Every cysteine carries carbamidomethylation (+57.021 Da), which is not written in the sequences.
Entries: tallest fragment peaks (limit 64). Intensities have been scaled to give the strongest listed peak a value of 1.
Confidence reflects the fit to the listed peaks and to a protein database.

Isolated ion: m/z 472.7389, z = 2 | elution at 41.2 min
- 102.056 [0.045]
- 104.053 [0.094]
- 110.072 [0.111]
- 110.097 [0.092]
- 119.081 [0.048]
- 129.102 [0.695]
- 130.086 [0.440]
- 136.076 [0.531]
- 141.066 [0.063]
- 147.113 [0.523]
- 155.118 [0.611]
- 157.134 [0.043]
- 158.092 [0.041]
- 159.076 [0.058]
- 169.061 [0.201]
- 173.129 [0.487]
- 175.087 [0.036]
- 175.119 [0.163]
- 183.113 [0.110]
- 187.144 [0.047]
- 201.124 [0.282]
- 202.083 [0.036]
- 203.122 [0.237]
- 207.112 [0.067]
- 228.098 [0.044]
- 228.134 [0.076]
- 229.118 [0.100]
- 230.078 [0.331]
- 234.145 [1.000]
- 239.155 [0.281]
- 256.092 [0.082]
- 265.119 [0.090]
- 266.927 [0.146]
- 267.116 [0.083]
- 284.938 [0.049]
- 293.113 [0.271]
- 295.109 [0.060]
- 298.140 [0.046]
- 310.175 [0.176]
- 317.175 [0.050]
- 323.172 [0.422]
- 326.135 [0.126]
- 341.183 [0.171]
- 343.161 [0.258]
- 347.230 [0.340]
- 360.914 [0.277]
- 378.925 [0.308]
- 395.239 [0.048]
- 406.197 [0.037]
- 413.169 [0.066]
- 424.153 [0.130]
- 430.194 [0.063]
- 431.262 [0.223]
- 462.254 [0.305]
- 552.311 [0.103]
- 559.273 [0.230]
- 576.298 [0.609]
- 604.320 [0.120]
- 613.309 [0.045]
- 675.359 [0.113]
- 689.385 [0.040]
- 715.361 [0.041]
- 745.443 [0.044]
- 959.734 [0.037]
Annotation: {"y1": 147.11, "y2": 234.15, "y3": 347.23, "y4": 462.25, "y5": 576.30, "y6": 689.39, "b2": 169.06, "b3": 256.09, "y1-H2O": 129.10, "y1-NH3": 130.09, "y5-NH3": 559.27, "a2": 141.07, "a3": 228.10, "internal LND": 343.16, "internal SLND": 430.19}
Likeliest peptide: (-17.03)-QGSLNDLSK (prob. 0.99)
Elemental formula: C39H65N11O16 | Calculated mass: 943.4611 Da | Precursor error: +2.3 ppm | Bond coverage: 7 of 8 | Protein match: DUF3798 domain-containing protein (FUT82_04205, A0A0B7GZD5)

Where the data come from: The sample: material: cell pellet. Proteins were proteolysed with trypsin. Measurements were performed with Q Exactive as the instrument.